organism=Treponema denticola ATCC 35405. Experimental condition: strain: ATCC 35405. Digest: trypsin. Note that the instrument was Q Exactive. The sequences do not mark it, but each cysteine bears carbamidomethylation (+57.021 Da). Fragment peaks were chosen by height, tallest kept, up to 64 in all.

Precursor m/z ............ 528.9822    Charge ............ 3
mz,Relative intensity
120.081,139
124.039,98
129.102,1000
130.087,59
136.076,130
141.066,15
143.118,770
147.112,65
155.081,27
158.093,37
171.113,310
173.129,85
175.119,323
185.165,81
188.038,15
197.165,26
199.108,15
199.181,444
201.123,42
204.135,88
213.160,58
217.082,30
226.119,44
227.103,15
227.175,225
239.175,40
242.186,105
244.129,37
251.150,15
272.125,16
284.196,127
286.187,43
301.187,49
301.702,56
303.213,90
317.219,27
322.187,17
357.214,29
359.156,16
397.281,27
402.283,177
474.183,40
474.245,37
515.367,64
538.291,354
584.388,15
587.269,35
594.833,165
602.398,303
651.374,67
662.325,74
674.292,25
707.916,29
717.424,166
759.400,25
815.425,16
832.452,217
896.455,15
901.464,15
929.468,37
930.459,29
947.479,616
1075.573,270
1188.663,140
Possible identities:
* AVIILKDDDSLVKR - 99%
Precursor mass error: +0.1 ppm; Intensity explained: 73%; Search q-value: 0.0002; Neutral mass: 1583.925 Da; Order not shown by the fragments: A1-V2
Fragment matches: [(143.118, "a2"), (158.093, "y1-NH3"), (171.113, "b2"), (173.129, "int(SL-CO)"), (175.119, "y1"), (185.165, "int(VI-CO)"), (199.181, "int(II-CO)"), (201.123, "int(SL)"), (213.160, "int(VI)"), (227.175, "int(II)"), (242.186, "int(LK)"), (244.129, "int(KD)"), (284.196, "b3"), (286.187, "y2-NH3"), (301.702, "y5++"), (303.213, "y2"), (357.214, "int(LKD)"), (359.156, "int(KDD)"), (397.281, "b4"), (402.283, "y3"), (474.183, "int(KDDD)"), (474.245, "y8++"), (515.367, "y4"), (538.291, "y9++"), (584.388, "y5-H2O"), (594.833, "y10++"), (602.398, "y5"), (651.374, "y11++"), (707.916, "y12++"), (717.424, "y6"), (815.425, "y7-NH3"), (832.452, "y7"), (929.468, "y8-H2O"), (930.459, "y8-NH3"), (947.479, "y8"), (1075.573, "y9"), (1188.663, "y10")]